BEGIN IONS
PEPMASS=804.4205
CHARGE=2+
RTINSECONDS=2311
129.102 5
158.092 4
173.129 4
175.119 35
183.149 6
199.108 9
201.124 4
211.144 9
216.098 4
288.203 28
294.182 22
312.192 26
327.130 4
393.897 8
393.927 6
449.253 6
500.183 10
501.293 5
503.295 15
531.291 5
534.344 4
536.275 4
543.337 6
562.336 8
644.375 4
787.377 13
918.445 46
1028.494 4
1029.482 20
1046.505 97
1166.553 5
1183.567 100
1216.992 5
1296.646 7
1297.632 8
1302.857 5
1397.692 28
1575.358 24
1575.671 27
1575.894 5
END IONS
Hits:
#1 LPTIHQNC(+57.02)INEIR	near certain
PTMs: carbamidomethylation on C8 | Elemental formula: C68H114N22O21S | Calculated mass: 1606.8250 Da | Matched intensity: 76% | From protein: Actin-related protein 2/3 complex subunit (A0A5K4F1Q8) | Species: Schistosoma mansoni | Observed mass: 1606.826 Da | Residues the ladder does not order: L1-P2, N7-C8, N10-E11
Peak assignments: 1183.567 y9 | 1046.505 y8 | 918.445 y7 | 175.119 y1 | 1397.692 y11 | 288.203 y2 | 312.192 b3 | 294.182 b3-H2O | 1029.482 y8-NH3 | 787.377 y6-NH3 | 199.108 internal PT | 211.144 b2 | 562.336 b5 | 1296.646 y10 | 183.149 a2 | 449.253 internal PTIH | 531.291 y4 | 1028.494 y8-H2O | 534.344 a5 | 158.092 y1-NH3 | 644.375 y5

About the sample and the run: Biological source: Schistosoma mansoni. Recorded for this sample: material: esophageal fragment; time: adult, 45 days after mouse infection. For digestion, trypsin was used.